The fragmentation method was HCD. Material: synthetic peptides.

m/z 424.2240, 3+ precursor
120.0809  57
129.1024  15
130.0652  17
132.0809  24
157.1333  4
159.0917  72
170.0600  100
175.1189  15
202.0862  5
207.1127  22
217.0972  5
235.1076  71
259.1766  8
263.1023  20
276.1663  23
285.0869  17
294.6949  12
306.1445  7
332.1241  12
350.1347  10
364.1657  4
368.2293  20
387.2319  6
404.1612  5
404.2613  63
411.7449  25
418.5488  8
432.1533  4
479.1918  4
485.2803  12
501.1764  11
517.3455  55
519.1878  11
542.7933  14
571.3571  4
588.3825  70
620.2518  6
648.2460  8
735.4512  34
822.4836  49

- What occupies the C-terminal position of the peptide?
  That is arginine (R).

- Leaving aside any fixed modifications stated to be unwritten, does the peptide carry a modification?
  No, none.

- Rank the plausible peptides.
  * WDFSFAIKTR | very high

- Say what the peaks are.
  120.0809 is imm(F); 159.0917 is imm(W); 175.1189 is y1; 207.1127 is internal-FS-CO; 217.0972 is internal-FS-H2O; 235.1076 is internal-FS; 259.1766 is y4^2; 263.1023 is internal-DF; 276.1663 is y2; 294.6949 is y5^2; 306.1445 is internal-SFA; 332.1241 is internal-DFS-H2O; 350.1347 is internal-DFS; 368.2293 is y6^2; 387.2319 is y3-NH3; 404.2613 is y3; 411.7449 is y7^2; 418.5488 is p-NH3^3; 485.2803 is y8^2; 517.3455 is y4; 542.7933 is y9^2; 571.3571 is y5-NH3; 588.3825 is y5; 735.4512 is y6; 822.4836 is y7

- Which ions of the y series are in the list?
  y1, y2, y3, y4, y5, y6, y7, y8 and y9.